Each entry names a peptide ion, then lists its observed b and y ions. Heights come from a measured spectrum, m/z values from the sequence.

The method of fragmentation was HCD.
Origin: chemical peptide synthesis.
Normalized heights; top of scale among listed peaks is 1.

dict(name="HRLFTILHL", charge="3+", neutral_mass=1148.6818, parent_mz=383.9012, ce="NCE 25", productMz=np.array([132.102, 147.587, 204.129, 269.161, 277.664, 294.167, 328.187, 372.226, 382.245, 384.729, 407.251, 441.271, 495.329, 506.819, 509.801, 554.320, 596.377, 655.367, 743.445, 768.452, 881.536]), rel=np.array([0.340, 0.080, 0.070, 0.430, 0.210, 0.090, 0.350, 0.050, 0.170, 0.990, 0.050, 1.000, 0.130, 0.160, 0.390, 0.070, 0.180, 0.310, 0.030, 0.880, 0.700]), annotation=["y1", "b2^2", "b3^2", "y2", "b4^2", "b2", "b5^2", "y6^2", "y3", "b6^2", "b3", "b7^2", "y4", "y8^2", "b8^2", "b4", "y5", "b5", "y6", "b6", "b7"])

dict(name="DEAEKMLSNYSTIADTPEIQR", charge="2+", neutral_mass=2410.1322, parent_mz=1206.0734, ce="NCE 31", productMz=np.array([175.119, 245.077, 303.178, 316.114, 416.262, 445.157, 573.251, 642.357, 704.292, 743.405, 817.376, 858.432, 904.408, 929.469, 983.999, 1018.451, 1042.553, 1048.520, 1084.039, 1143.600, 1148.560, 1181.514, 1230.632, 1393.696, 1482.678, 1507.739, 1594.771, 1707.855, 1838.895]), rel=np.array([0.150, 0.290, 0.140, 0.280, 0.090, 0.320, 0.130, 0.500, 0.500, 1.000, 0.310, 0.250, 0.100, 0.600, 0.200, 0.040, 0.170, 0.030, 0.040, 0.170, 0.080, 0.090, 0.430, 0.190, 0.020, 0.190, 0.240, 0.100, 0.030]), annotation=["y1", "b2", "y2", "b3", "y3", "b4", "b5", "y5", "b6", "y6", "b7", "y7", "b8", "y8", "y17^2", "b9", "y9", "y18^2", "y19^2", "y10", "y20^2", "b10", "y11", "y12", "b13", "y13", "y14", "y15", "y16"])

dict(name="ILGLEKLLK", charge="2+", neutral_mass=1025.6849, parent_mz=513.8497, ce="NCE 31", productMz=np.array([147.113, 227.175, 260.197, 284.197, 372.255, 373.281, 400.766, 457.308, 501.376, 526.324, 630.419, 654.419, 743.503, 767.503, 800.524, 880.587, 913.608]), rel=np.array([0.070, 0.230, 0.030, 0.080, 0.020, 0.040, 0.160, 0.350, 0.060, 0.010, 0.100, 0.160, 0.050, 0.080, 1.000, 0.030, 0.240]), annotation=["y1", "b2", "y2", "b3", "y6^2", "y3", "y7^2", "y8^2", "y4", "b5", "y5", "b6", "y6", "b7", "y7", "b8", "y8"])

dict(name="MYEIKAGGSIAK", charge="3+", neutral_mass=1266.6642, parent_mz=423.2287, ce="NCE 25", productMz=np.array([147.113, 218.150, 295.111, 366.224, 422.766, 424.154, 475.287, 487.287, 532.309, 568.819, 603.346, 731.441, 844.525]), rel=np.array([0.080, 0.050, 0.070, 0.090, 0.170, 0.030, 0.020, 0.260, 0.120, 1.000, 0.220, 0.090, 0.050]), annotation=["y1", "y2", "b2", "y8^2", "y9^2", "b3", "y5", "y10^2", "y6", "y11^2", "y7", "y8", "y9"])

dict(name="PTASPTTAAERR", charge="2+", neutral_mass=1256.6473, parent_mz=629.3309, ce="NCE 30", productMz=np.array([175.119, 199.108, 270.145, 331.220, 357.177, 451.246, 494.762, 530.281, 580.805, 703.385, 727.362, 901.485, 927.442, 988.517, 1059.554, 1083.543, 1160.602]), rel=np.array([0.920, 0.520, 0.350, 1.000, 0.640, 0.390, 0.320, 0.730, 0.660, 0.110, 0.210, 0.970, 0.440, 0.260, 0.220, 0.650, 0.090]), annotation=["y1", "b2", "b3", "y2", "b4", "y8^2", "y9^2", "y10^2", "y11^2", "y6", "b8", "y8", "b10", "y9", "y10", "b11", "y11"])

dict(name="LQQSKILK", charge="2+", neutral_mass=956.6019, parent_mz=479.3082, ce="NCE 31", productMz=np.array([147.113, 242.150, 260.197, 358.737, 370.208, 373.281, 422.766, 501.376, 585.336, 588.408, 716.466, 811.504, 844.525]), rel=np.array([0.340, 0.510, 0.160, 0.020, 0.070, 0.100, 0.160, 0.050, 0.050, 0.300, 1.000, 0.080, 0.170]), annotation=["y1", "b2", "y2", "y6^2", "b3", "y3", "y7^2", "y4", "b5", "y5", "y6", "b7", "y7"])

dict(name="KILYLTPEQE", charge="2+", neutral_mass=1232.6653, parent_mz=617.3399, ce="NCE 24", productMz=np.array([148.060, 242.186, 276.119, 355.270, 405.162, 479.784, 502.214, 518.334, 543.813, 603.262, 631.418, 716.346, 732.465, 829.518, 879.409, 958.561, 992.494, 1086.619]), rel=np.array([0.260, 0.050, 0.340, 0.230, 0.020, 0.050, 1.000, 0.190, 0.080, 0.770, 0.790, 0.070, 0.860, 0.020, 0.100, 0.390, 0.030, 0.170]), annotation=["y1", "b2", "y2", "b3", "y3", "b8^2", "y4", "b4", "b9^2", "y5", "b5", "y6", "b6", "b7", "y7", "b8", "y8", "b9"])